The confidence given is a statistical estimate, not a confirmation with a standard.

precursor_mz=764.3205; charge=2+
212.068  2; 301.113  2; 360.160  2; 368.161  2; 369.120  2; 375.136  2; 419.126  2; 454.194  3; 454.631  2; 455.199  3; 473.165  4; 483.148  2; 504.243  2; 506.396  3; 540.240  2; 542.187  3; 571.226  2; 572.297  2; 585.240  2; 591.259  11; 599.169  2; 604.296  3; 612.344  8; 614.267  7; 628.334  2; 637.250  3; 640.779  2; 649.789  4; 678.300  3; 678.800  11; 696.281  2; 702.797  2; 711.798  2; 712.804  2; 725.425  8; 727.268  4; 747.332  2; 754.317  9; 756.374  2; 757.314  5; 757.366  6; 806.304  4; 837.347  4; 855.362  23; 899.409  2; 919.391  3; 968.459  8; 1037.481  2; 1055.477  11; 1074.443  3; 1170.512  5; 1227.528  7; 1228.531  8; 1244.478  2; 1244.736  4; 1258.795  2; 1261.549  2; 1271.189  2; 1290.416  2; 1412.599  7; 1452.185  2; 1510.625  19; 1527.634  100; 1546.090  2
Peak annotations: b3-H2O+ = 212.068, b4+ = 301.113, b6+ = 473.165, b7-H2O+ = 542.187, y11++ = 614.267, y12-H2O++ = 640.779, y12++ = 649.789, y13++ = 678.300, y8+ = 968.459, y9-H2O+ = 1037.481, y9+ = 1055.477, y10+ = 1170.512, y11+ = 1227.528, y11+ isotope = 1228.531, y14+ = 1412.599, prec+ = 1527.634
Suggested sequence: DGGAGDSM[+15.9949]THHNGQK
How sure: highly likely
Modifications: oxidation on M8
Formula: C58H90N22O25S
Precursor mass error: +6.3 ppm
Share of listed intensity explained: 48%
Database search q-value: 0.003
Order taken from the database: M8-K15

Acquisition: Protease: trypsin. Spectrometer: timsTOF Pro.